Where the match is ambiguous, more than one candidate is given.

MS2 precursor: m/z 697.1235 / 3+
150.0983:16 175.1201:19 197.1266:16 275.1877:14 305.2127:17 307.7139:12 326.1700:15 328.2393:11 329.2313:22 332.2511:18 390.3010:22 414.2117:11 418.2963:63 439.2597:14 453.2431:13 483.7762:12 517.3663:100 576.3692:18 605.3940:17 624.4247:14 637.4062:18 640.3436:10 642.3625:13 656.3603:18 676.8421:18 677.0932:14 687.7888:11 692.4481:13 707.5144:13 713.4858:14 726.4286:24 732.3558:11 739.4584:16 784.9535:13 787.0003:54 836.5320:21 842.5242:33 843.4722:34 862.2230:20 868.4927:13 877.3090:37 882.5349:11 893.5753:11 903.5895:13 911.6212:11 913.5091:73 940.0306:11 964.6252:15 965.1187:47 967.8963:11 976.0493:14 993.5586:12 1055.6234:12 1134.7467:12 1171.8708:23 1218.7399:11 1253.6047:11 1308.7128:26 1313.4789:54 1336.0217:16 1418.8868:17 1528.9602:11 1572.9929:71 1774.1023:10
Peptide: [TMTpro]-IVPVEITISLLK[TMTpro]R (confidence 99%)
Calculated monoisotopic mass: 2088.3531 Da
Explained intensity: 34%
Bond coverage: 6 of 12
Source protein: UMP-CMP kinase (CMPK1, P30085)
Location: 62-74
Stretches of unproven order: P3-V4, T7-K12
Peak annotations: y(1) 175.1201, y(7) 1134.7467, y(8)^2 624.4247, y(11) 1572.9929, y(11)^2 787.0003, y(12)^2 836.5320, b(1) 418.2963, b(2) 517.3663, b(4) 713.4858, b(5) 842.5242, y(5)-NH3 903.5895, a(1) 390.3010, int(PVE) 326.1700, whole tag 305.2127

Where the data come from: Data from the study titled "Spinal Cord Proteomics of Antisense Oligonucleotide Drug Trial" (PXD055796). Source organism: Homo sapiens. Urea lysis, LysC/trypsin digestion, HLB desalting, TMT labelling with a pooled internal standard per batch, high-pH reversed-phase offline fractionation, nano C18 180-min gradient, data-dependent HCD MS/MS on Orbitrap Astral. Sample details: run type: fraction series; material: spinal cord tissue; extract: high-pH reversed-phase peptide fraction; fraction: 62. The peptides result from digestion with trypsin. Note that the data were acquired on Orbitrap Astral with HCD fragmentation.